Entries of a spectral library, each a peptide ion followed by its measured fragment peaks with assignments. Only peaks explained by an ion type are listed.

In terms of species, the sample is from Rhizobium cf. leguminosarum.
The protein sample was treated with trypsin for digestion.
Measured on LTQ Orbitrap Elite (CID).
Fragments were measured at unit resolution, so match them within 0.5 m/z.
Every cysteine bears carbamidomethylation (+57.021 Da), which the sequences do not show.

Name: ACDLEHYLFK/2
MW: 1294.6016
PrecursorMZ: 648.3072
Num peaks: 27
293.94 39 y2
346.92 47 b3
389.01 20 y3-H2O
407.02 31 y3
441.92 18 b4-H2O
460.07 29 b4
533.10 38 y8 2+
561.07 17 a5
570.16 58 y4
571.12 18 y4 isotope
589.07 15 b5
612.60 67 y9 2+
639.19 62 prec-H2O 2+
707.21 94 y5
708.18 28 y5 isotope
726.17 52 b6
836.28 100 y6
837.25 51 y6 isotope
889.16 47 b7
890.19 17 b7 isotope
949.30 29 y7
1002.21 78 b8
1003.29 32 b8 isotope
1064.36 96 y8
1065.24 74 y8 isotope
1149.31 61 b9
1150.25 44 b9 isotope
Match confidence: almost certain, 99%

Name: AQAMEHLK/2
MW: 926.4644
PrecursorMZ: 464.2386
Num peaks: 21
146.91 4 y1
182.90 13 b2-NH3
199.86 28 b2
260.14 3 y2
270.99 11 b3
397.18 4 y3
402.09 2 b4
420.14 10 y7-H2O 2+ or y7-NH3 2+
455.17 6 prec-H2O 2+
526.18 9 y4
527.32 3 y4 isotope
531.13 2 b5
657.29 21 y5
658.22 7 y5 isotope
668.21 7 b6
669.21 2 b6 isotope
710.33 4 y6-H2O
728.35 100 y6
729.36 36 y6 isotope
781.35 7 b7
782.39 2 b7 isotope
Match confidence: almost certain, 99%

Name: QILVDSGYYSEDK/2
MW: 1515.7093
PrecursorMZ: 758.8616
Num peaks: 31
337.16 2 b3-H2O
338.04 7 b3-NH3
355.10 7 b3
436.17 3 b4-H2O
437.18 7 b4-NH3
454.23 3 b4
478.10 7 y4
479.09 2 y4 isotope
551.19 8 b5-H2O
581.74 4 y10 2+
641.18 10 y5
642.23 2 y5 isotope
749.83 100 prec-H2O 2+
804.33 4 y6
858.33 3 b8-H2O
859.31 5 b8-NH3
861.34 12 y7
862.21 5 y7 isotope
876.35 2 b8
948.35 23 y8
949.31 9 y8 isotope
1022.38 3 b9-NH3
1039.55 2 b9
1045.36 4 y9-H2O
1063.37 67 y9
1064.37 28 y9 isotope
1162.44 19 y10
1163.43 10 y10 isotope
1238.48 2 b11-NH3
1275.56 17 y11
1276.55 13 y11 isotope
Match confidence: almost certain, 99%

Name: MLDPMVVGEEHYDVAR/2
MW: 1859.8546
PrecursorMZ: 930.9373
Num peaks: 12
687.27 15 b6
751.30 100 y13 2+
760.28 8 y6
786.32 51 b7
787.27 24 b7 isotope
808.70 35 y14 2+ or b14 2+
972.39 18 b9
1075.39 86 y9
1076.41 32 y9 isotope
1174.51 54 y10
1175.54 28 y10 isotope
1273.60 16 y11
Match confidence: almost certain, 99%